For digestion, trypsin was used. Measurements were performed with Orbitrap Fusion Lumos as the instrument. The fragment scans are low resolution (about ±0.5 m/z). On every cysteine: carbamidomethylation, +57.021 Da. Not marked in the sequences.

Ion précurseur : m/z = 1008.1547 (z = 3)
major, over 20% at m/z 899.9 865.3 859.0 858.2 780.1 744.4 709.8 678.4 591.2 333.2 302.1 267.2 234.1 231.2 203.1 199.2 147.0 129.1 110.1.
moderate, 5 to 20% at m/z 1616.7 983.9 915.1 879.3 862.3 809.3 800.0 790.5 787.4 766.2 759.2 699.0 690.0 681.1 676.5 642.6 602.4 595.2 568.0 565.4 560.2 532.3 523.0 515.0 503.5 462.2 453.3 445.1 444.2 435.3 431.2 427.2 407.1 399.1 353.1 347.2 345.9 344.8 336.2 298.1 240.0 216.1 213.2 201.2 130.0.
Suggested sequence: TEAEPTHVNEEKLEHETAVTVSEEVSK - fairly high, 90%
Modifications: none | Mass error: +0.3 ppm | Matched intensity: 43% | Cleavages seen: 11 of 26 | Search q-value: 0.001 | Measured neutral mass: 3021.442 Da
Identified fragments: 147.0 is y1+; 234.1 is y2+; 333.2 is y3+; 462.2 is y4+; 591.2 is y5+; 678.4 is y6+; 231.2 is b2+; 302.1 is b3+; 431.2 is b4+; 766.2 is b7+; 865.3 is b8+; 129.1 is y1-H2O+; 444.2 is y4-H2O+; 445.1 is y4-NH3+; 759.2 is y7-H2O+; 203.1 is a2+; 216.1 is y2-H2O+ or b4++; 110.1 is immonium H